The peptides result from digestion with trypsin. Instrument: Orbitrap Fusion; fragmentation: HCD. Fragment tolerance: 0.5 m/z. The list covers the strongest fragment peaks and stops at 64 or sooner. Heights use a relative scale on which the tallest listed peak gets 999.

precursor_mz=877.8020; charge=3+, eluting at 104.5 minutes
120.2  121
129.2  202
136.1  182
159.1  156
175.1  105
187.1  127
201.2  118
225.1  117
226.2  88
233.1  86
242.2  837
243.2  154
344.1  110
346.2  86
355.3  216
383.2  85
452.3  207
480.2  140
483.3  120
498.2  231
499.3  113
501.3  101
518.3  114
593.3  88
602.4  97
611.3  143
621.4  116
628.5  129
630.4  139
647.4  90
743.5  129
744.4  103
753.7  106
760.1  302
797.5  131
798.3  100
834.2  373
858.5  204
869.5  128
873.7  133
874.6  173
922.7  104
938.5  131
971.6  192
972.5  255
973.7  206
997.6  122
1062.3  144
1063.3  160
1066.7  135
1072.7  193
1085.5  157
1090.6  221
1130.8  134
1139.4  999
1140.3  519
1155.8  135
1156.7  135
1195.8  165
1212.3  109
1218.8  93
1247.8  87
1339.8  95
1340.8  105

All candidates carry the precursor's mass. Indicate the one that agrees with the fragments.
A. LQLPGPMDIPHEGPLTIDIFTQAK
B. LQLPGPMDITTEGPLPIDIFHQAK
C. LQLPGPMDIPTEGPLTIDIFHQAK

C fits best. A count of matched b and y ions gives 11 for A, 15 for B and 17 for C.

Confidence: 0.99
Peak identities:
346.2	y3
483.3	y4
630.4	y5
743.5	y6
858.5	y7
971.6	y8
1072.7	y9
1339.8	y12
834.2	y15^2+
1062.3	y19^2+
1090.6	y20^2+
1139.4	y21^2+
760.1	y21^3+
1195.8	y22^2+
242.2	b2
355.3	b3
452.3	b4
129.2	y1-18
201.2	y2-17
225.1	b2-17
120.2	immonium F